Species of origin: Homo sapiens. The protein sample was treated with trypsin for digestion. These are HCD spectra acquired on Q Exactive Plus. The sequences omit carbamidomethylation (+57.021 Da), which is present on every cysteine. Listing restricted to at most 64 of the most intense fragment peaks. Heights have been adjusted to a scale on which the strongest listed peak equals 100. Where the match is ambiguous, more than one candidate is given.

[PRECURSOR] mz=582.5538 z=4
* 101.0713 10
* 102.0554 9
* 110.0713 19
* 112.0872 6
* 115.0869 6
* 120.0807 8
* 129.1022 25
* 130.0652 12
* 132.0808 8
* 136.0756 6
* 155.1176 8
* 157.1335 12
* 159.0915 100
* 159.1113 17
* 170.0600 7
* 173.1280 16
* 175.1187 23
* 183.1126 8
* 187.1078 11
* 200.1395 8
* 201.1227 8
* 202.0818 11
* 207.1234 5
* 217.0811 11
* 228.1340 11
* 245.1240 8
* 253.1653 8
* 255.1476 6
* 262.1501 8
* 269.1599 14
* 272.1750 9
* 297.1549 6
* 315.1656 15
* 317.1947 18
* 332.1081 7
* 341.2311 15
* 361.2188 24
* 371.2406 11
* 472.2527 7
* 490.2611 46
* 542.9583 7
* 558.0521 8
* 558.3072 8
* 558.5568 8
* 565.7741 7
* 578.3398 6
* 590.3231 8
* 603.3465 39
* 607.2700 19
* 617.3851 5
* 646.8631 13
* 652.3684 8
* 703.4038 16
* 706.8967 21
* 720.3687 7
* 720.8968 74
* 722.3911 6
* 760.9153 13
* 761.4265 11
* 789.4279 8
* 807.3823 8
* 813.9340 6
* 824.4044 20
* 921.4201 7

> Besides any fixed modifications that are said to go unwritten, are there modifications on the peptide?
Reportable modification: yes; phosphorylation on S6.

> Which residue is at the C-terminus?
The residue is arginine (R).

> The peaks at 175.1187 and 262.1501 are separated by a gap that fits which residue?
For a gap of 87.0314, the match is serine (S), with residue mass 87.0320.

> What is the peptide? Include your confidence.
ALRPAS(ph)MDLLRPHWLEVSR - near certain, 99%

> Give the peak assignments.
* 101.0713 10 ?
* 102.0554 9 E immonium
* 110.0713 19 H immonium
* 112.0872 6 R-NH3 immonium
* 115.0869 6 ?
* 120.0807 8 ?
* 129.1022 25 ?
* 130.0652 12 ?
* 132.0808 8 ?
* 136.0756 6 ?
* 155.1176 8 ?
* 157.1335 12 a2
* 159.0915 100 W immonium
* 159.1113 17 internal VS-CO
* 170.0600 7 ?
* 173.1280 16 ?
* 175.1187 23 y1
* 183.1126 8 ?
* 187.1078 11 internal VS
* 200.1395 8 ?
* 201.1227 8 ?
* 202.0818 11 ?
* 207.1234 5 ?
* 217.0811 11 ?
* 228.1340 11 ?
* 245.1240 8 y2-NH3
* 253.1653 8 ?
* 255.1476 6 ?
* 262.1501 8 y2
* 269.1599 14 ?
* 272.1750 9 ?
* 297.1549 6 ?
* 315.1656 15 ?
* 317.1947 18 ?
* 332.1081 7 ?
* 341.2311 15 b3
* 361.2188 24 y3
* 371.2406 11 ?
* 472.2527 7 y4-H2O
* 490.2611 46 y4
* 542.9583 7 ?
* 558.0521 8 p-H3PO4^4
* 558.3072 8 p-H3PO4^4 13C
* 558.5568 8 p-H3PO4^4 13C2
* 565.7741 7 b10-H2O^2
* 578.3398 6 b6-H3PO4
* 590.3231 8 y9^2
* 603.3465 39 y5
* 607.2700 19 ?
* 617.3851 5 ?
* 646.8631 13 y10^2
* 652.3684 8 b12-H3PO4^2
* 703.4038 16 y11^2
* 706.8967 21 ?
* 720.3687 7 ?
* 720.8968 74 b13-H3PO4^2
* 722.3911 6 ?
* 760.9153 13 y12^2
* 761.4265 11 ?
* 789.4279 8 y6
* 807.3823 8 ?
* 813.9340 6 b14-H3PO4^2
* 824.4044 20 b8-H3PO4
* 921.4201 7 ?

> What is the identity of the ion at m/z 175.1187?
m/z 175.1187, ion y1, the last residue (R), charge 1+.

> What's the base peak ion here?
You are looking at W immonium at m/z 159.0915, which corresponds to the immonium ion of tryptophan.

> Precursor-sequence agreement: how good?
The expected m/z is 582.5515, making the error +3.9 ppm.